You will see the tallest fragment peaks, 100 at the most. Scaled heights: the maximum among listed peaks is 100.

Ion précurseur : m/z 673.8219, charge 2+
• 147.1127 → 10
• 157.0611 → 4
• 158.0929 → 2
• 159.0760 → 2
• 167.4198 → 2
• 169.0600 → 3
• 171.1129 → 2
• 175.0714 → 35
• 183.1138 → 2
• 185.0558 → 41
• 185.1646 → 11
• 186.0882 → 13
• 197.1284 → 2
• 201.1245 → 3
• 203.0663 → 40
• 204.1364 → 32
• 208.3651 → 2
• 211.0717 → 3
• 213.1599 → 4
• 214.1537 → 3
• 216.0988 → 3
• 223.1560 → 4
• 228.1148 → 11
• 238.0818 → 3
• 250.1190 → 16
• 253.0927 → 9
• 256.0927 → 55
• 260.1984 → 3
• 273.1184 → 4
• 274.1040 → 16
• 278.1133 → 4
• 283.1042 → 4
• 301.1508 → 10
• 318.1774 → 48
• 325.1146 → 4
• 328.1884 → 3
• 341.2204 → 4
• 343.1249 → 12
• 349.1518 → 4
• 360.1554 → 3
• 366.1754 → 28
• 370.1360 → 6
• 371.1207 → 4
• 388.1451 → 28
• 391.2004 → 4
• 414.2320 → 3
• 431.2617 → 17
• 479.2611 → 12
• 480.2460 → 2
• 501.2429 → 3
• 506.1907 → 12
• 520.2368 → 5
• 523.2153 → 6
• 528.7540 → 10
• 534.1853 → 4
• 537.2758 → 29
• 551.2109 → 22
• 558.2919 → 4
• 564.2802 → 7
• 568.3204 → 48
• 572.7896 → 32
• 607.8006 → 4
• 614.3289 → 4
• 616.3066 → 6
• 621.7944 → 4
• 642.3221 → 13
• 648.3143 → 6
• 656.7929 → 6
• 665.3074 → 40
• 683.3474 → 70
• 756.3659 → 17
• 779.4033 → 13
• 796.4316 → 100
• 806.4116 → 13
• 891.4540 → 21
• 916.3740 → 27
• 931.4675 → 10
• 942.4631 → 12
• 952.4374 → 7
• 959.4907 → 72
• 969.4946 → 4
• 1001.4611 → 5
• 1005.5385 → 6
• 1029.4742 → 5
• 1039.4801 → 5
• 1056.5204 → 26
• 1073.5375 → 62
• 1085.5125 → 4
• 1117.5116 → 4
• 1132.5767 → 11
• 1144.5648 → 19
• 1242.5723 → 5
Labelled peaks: 147.1127 [y1 +K]; 204.1364 [y2 +G]; 318.1774 [y3 +N]; 431.2617 [y4 +I]; 568.3204 [y5 +H]; 683.3474 [y6 +D]; 796.4316 [y7 +L]; 959.4907 [y8 +Y]; 480.2460 [y8++]; 1073.5375 [y9 +N]; 537.2758 [y9++]; 1144.5648 [y10 +A]; 572.7896 [y10++]; 616.3066 [y11++ +S]; 203.0663 [b2 +DS]; 274.1040 [b3 +A]; 388.1451 [b4 +N]; 551.2109 [b5 +Y]; 916.3740 [b8 +LDH]; 1029.4742 [b9 +I]; 301.1508 [y3-NH3]; 414.2320 [y4-NH3]; 779.4033 [y7-NH3]; 942.4631 [y8-NH3]; 1056.5204 [y9-NH3]; 528.7540 [y9-NH3++]; 564.2802 [y10-NH3++]; 607.8006 [y11-NH3++]; 185.0558 [b2-H2O]; 256.0927 [b3-H2O]; 370.1360 [b4-H2O]; 371.1207 [b4-NH3]; 534.1853 [b5-NH3]; 175.0714 [a2]; 523.2153 [a5]; 665.3074 [parent-NH3++]; 158.0929 [AN-CO internal]; 159.0760 [SA internal]; 186.0882 [AN internal]; 250.1190 [NY-CO internal]; 253.0927 [DH internal]; 273.1184 [SAN internal]; 278.1133 [NY internal]; 349.1518 [ANY internal]; 366.1754 [LDH internal]; 391.2004 [NYL internal]; 479.2611 [LDHI internal]
Leading candidate: DSANYLDHINGK
Match confidence: 0.99
Mods: none; Molecular formula: C57H87N17O21; Calculated mass: 1345.6262 Da; Error: +2.2 ppm; Matched intensity: 80%; Bond coverage: 11 of 11; Order not shown by the fragments: none

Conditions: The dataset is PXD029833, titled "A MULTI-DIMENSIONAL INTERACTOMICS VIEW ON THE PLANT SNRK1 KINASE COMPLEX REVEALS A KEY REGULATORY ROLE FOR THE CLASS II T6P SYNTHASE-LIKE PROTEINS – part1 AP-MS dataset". Derived from Arabidopsis thaliana. Protease used: trypsin.